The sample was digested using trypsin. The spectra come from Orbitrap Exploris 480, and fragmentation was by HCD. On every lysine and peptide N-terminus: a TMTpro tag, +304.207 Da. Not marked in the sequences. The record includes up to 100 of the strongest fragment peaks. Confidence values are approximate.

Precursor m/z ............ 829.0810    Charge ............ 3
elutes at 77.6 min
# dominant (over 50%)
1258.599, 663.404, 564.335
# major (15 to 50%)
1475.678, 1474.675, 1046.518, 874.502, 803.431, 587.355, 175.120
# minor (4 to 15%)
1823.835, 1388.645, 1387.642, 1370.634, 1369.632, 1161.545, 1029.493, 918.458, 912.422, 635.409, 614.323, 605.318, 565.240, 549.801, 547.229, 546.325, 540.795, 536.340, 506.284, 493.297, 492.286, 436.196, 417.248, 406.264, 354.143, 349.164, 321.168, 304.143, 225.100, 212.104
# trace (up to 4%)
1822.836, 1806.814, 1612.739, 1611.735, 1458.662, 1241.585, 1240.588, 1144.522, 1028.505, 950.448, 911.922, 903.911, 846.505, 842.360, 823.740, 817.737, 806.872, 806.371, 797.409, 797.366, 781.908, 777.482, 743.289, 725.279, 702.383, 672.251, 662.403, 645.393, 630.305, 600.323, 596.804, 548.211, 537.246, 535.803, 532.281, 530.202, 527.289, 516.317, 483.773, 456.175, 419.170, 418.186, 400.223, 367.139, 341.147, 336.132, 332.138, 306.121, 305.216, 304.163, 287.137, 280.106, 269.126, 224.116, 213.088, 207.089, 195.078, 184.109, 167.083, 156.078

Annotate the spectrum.
175.120 y1
304.163 y2
417.248 y3
516.317 y4
587.355 y5
702.383 y6
803.431 y7
918.458 y8
1046.518 y9
1161.545 y10
1258.599 y11
1387.642 y12
1474.675 y13
1611.735 y14
806.371 y14^2
1822.836 y16
911.922 y16^2
406.264 b1
493.297 b2
564.335 b3
663.404 b4
874.502 b6
506.284 b7^2
549.801 b8^2
614.323 b9^2
287.137 y2-NH3
400.223 y3-NH3
1028.505 y9-H2O
1029.493 y9-NH3
1144.522 y10-NH3
1240.588 y11-H2O
1369.632 y12-H2O
797.366 y14-H2O^2
546.325 b3-H2O
645.393 b4-H2O
540.795 b8-H2O^2
605.318 b9-H2O^2
536.340 a3
635.409 a4
846.505 a6
184.109 int. PN-CO
207.089 int. HS-H2O
212.104 int. PN
213.088 int. PD
225.100 int. HS
336.132 int. HSE-H2O
341.147 int. PDQ
349.164 int. PNH
354.143 int. HSE
436.196 int. PNHS
456.175 int. PDQD
565.240 int. PNHSE
672.251 int. PDQDTD
305.216 intact tag
806.872 y14^2 13C
912.422 y16^2 13C
1370.634 y12-H2O 13C
1388.645 y12 13C
1475.678 y13 13C
1612.739 y14 13C

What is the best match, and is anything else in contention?
TSAVPNHSEPDQDTDAVLER (confident, 99%)

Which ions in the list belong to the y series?
y1, y2, y3, y4, y5, y6, y7, y8, y9, y10, y11, y12, y13, y14 and y16.

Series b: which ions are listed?
b1, b2, b3, b4, b6, b7, b8 and b9.

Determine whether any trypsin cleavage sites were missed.
It has none.